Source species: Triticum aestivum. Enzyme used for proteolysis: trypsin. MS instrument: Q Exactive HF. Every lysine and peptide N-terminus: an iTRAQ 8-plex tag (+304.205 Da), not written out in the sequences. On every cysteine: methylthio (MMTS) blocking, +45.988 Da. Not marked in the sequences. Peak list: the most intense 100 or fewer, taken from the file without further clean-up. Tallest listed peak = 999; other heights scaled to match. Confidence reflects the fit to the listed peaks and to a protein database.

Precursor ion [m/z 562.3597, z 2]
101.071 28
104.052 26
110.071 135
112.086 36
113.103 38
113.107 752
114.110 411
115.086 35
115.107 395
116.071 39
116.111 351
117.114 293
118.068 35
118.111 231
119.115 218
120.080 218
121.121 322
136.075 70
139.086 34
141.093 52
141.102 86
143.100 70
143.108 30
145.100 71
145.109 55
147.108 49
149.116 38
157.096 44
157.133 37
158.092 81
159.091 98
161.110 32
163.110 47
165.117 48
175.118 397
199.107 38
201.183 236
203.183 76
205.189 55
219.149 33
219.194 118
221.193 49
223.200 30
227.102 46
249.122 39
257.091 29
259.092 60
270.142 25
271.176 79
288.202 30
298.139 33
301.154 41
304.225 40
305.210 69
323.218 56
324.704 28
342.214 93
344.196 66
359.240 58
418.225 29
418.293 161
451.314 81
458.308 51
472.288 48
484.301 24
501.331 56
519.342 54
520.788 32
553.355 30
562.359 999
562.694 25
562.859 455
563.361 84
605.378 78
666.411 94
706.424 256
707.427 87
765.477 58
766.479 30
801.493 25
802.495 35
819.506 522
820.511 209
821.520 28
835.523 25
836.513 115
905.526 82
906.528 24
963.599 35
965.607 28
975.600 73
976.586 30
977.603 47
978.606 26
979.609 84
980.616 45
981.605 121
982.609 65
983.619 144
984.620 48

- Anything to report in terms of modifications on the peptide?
  No reportable modification.

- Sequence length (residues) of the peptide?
  7 residues in total.

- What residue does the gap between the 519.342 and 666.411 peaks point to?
  A gap of 147.069 fits phenylalanine (F), residue mass 147.068.

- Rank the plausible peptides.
  LTFVALR
P(correct): 0.99

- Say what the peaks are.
  112.086 is R-NH3 immonium, 113.103 is tag reporter, 113.107 is tag reporter, 114.110 is tag reporter, 115.107 is tag reporter, 116.111 is tag reporter, 117.114 is tag reporter, 118.111 is tag reporter, 119.115 is tag reporter, 121.121 is tag reporter, 158.092 is y1-NH3, 175.118 is y1, 271.176 is y2-NH3, 288.202 is y2, 305.210 is cleaved tag, 342.214 is y3-NH3, 359.240 is y3, 418.293 is b1, 458.308 is y4, 501.331 is b2-H2O, 519.342 is b2, 553.355 is p-H2O++, 562.359 is p++, 562.859 is p++ isotope, 563.361 is p++ 2nd isotope, 605.378 is y5, 666.411 is b3, 706.424 is y6, 707.427 is y6 isotope, 765.477 is b4, 766.479 is b4 isotope, 836.513 is b5